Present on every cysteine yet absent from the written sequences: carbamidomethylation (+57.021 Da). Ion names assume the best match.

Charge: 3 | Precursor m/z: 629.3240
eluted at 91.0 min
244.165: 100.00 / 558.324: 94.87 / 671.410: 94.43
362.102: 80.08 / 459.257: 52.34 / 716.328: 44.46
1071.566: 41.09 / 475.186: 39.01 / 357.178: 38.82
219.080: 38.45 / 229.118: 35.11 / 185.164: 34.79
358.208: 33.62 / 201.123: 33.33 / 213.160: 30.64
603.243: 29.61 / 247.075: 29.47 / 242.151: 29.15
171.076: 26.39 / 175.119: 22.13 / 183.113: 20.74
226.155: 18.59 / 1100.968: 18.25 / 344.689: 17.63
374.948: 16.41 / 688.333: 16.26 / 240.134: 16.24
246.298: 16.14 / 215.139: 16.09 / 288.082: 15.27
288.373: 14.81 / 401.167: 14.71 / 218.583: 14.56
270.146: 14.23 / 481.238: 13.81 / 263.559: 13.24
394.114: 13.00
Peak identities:
mz,ion
244.165,y(2) +PK
358.208,y(3) +N
459.257,y(4) +T
558.324,y(5) +V
671.410,y(6) +L
1071.566,y(10)
247.075,b(2) +DM
362.102,b(3) +D
475.186,b(4) +I
603.243,b(5) +Q
716.328,b(6) +I
226.155,y(2)-H2O
219.080,a(2)
688.333,a(6)
183.113,internal VT-H2O
185.164,internal IV-CO
201.123,internal VT
213.160,internal IV
229.118,internal DI
242.151,internal IQ
288.082,internal GDD
357.178,internal DIQ
401.167,internal GDDL
ID: DMDIQIVGDDLLVTNPK
Confidence: 0.99
Modified residues: none
Monoisotopic mass: 1884.9503 Da
Precursor error: -0.1 ppm
Share of listed intensity explained: 81%
Backbone bonds with an ion: 11 of 16
Observed mass: 1884.950 Da
Order taken from the database: D1-M2, G8-L11, P16-K17

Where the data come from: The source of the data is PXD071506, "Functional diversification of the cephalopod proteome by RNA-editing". The study covers Homo sapiens and Doryteuthis pealeii. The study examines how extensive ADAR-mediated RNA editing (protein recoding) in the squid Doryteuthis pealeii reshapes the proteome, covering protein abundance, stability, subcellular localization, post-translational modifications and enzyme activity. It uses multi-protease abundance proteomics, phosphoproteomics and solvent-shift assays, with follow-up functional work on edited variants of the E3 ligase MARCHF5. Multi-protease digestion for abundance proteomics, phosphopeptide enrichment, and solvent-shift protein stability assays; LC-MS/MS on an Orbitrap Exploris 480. Proteolytic enzyme: trypsin. Fragmentation by HCD; spectra measured on Orbitrap Exploris 480.